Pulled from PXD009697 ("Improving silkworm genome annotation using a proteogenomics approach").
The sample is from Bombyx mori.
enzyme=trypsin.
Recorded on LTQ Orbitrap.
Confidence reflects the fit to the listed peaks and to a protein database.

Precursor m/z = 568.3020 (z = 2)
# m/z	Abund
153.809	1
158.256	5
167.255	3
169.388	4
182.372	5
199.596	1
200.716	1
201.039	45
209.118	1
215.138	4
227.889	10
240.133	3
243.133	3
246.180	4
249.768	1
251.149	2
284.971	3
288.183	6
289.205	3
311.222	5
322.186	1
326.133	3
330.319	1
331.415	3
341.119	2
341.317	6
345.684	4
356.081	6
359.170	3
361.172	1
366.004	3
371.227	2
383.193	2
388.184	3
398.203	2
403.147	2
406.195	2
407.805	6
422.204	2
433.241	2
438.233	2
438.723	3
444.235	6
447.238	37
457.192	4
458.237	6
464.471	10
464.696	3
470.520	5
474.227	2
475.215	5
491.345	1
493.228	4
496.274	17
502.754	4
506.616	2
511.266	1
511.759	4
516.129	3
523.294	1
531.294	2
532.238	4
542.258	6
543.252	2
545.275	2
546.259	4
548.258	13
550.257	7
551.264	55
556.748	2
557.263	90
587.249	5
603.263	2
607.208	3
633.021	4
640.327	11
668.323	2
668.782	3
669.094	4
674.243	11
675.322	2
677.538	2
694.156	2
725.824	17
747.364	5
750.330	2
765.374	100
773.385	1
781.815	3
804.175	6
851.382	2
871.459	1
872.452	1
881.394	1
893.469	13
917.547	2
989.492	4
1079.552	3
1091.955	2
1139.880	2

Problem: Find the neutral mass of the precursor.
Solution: M = (m/z − 1.00728) × 2 = 1134.589 Da.

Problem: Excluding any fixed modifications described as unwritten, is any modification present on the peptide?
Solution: None to report.

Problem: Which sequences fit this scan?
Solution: IEKPGDYSVK (99%)

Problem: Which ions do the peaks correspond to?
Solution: y7+ (765.374) | y8++ (447.238) | y4+ (496.274) | y8+ (893.469) | b6+ (640.327) | y7-H2O+ (747.364) | y9-H2O++ (502.754) | a2+ (215.138) | y2+ (246.180) | b9+ (989.492) | y9++ (511.759) | y8-NH3++ (438.723) | b2+ (243.133) | y6+ (668.323) | y8-H2O++ (438.233) | int(KPGD) (398.203) | b3+ (371.227) | y7++ (383.193)

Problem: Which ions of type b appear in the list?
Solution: b2, b3, b6 and b9.

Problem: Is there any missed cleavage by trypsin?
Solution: None.